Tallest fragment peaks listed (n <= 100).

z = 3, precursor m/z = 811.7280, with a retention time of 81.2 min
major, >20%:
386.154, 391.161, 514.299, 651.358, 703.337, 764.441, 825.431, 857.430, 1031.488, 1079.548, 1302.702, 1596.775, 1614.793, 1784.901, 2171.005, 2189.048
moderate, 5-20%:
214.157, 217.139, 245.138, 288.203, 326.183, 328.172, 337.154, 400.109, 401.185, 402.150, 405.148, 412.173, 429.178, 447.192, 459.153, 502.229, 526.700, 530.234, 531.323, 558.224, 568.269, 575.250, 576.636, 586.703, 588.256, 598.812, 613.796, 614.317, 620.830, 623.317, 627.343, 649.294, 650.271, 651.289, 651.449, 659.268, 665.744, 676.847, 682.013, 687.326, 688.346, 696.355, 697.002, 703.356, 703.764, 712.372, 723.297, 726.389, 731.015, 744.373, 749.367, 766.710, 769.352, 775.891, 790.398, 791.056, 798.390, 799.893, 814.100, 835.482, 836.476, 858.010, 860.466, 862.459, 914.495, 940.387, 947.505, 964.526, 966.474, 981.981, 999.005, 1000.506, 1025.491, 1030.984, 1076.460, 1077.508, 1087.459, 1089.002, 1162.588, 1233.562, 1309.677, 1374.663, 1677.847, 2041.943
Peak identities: a2 217.139, y2 288.203, y5²⁺ 326.183, internal-EM[+15.9949]AV 447.192, b4 502.229, y4 514.299, y10²⁺ 613.796, y5 651.358, y11²⁺ 687.326, y6 764.441, p-CH4SO³⁺ 790.398, y14-CH4SO²⁺ 825.431, y7 835.482, y14²⁺ 857.430, y8-NH3 947.505, y8 964.526, y16²⁺ 966.474, y17²⁺ 1030.984, y9 1079.548, y10-CH4SO 1162.588, y13-H2O 1596.775, y13 1614.793, y15 1784.901, y18-H2O 2171.005, y18 2189.048
Proposed sequence: MIQEM[+15.9949]AVQLFM[+15.9949]DEALHPELR
Chance of being right: 99%
PTMs: oxidation on M5 and oxidation on M11
Calculated monoisotopic mass: 2432.1538 Da
Error: +3.4 ppm
Residues whose order the peaks leave open: M1-I2, Q8-L9, P17-E18, L19-R20

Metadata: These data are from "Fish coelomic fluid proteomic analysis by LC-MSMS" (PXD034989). The sample was digested using trypsin. Measurements were performed with timsTOF Pro as the instrument.